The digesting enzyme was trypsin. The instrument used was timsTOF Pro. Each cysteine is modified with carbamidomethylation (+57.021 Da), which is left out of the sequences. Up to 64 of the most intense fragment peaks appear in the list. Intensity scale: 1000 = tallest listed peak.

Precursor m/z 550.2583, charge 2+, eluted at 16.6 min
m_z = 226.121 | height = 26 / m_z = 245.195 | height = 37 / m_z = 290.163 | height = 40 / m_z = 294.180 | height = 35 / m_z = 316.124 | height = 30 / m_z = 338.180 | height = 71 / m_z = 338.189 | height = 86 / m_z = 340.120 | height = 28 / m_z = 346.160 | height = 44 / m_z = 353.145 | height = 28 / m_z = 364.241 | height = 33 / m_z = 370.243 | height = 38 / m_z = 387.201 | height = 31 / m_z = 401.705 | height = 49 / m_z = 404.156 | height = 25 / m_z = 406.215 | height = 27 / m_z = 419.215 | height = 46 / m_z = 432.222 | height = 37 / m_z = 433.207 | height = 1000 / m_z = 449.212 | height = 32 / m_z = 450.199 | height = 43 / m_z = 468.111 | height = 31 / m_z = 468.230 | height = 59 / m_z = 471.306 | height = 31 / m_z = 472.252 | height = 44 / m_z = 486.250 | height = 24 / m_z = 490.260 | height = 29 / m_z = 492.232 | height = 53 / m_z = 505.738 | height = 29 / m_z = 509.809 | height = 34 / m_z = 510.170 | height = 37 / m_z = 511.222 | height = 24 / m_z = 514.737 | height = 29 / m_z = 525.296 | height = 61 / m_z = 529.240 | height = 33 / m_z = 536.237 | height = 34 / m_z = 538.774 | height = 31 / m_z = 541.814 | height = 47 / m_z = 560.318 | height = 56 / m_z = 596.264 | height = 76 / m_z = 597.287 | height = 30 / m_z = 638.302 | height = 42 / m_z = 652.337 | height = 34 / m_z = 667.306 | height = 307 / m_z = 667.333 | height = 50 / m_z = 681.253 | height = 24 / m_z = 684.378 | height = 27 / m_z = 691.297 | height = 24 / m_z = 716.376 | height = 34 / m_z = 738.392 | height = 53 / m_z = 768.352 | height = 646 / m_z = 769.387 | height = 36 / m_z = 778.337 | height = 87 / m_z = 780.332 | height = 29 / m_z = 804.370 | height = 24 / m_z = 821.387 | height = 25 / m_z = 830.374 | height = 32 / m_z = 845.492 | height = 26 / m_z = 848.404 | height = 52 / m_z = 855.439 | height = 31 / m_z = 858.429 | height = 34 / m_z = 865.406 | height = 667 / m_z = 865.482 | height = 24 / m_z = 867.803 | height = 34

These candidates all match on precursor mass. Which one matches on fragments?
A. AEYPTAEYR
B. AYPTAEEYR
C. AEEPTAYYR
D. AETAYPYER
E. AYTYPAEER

The answer is B. Number of matched b and y ions: 2 for A, 7 for B, 2 for C, 2 for D and 5 for E.

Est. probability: 99%
What each peak is: {"433.207": "b4", "865.406": "y7", "768.352": "y6", "667.306": "y5", "596.264": "y4", "338.180": "y2", "450.199": "y3-NH3", "449.212": "y3-H2O", "505.738": "y8-H2O²⁺", "514.737": "y8²⁺", "691.297": "int(PTAEEY)"}